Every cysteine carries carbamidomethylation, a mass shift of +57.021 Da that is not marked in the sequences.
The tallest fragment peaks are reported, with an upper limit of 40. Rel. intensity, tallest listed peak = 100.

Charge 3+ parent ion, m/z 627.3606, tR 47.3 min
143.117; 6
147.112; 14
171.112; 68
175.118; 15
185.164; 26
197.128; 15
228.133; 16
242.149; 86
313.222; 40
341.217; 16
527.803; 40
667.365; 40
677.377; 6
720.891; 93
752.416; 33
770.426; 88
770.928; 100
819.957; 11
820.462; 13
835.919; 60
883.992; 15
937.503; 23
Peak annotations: y1 (147.112), y10++ (527.803), y13++ (677.377), y14++ (720.891), y15++ (770.426), y16++ (819.957), y18++ (883.992), b2 (171.112), b3 (242.149), b4 (341.217), a2 (143.117), a4 (313.222), internal GAV (228.133), y15++ iso1 (770.928), y16++ iso1 (820.462)
Matches:
1. LGAVVSAIDIRPAAAEQAK (prob. 0.90)
Mods: none
Elemental formula: C82H142N24O26
Calculated monoisotopic mass: 1879.0527 Da
Error: +3.9 ppm
Explained intensity: 74%
Bond coverage: 8 of 18
Precursor neutral mass: 1879.060 Da
Residues whose order the peaks leave open: A7-D9, I10-A18

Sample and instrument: Enzyme: trypsin. Measurements were performed with Q Exactive HF as the instrument.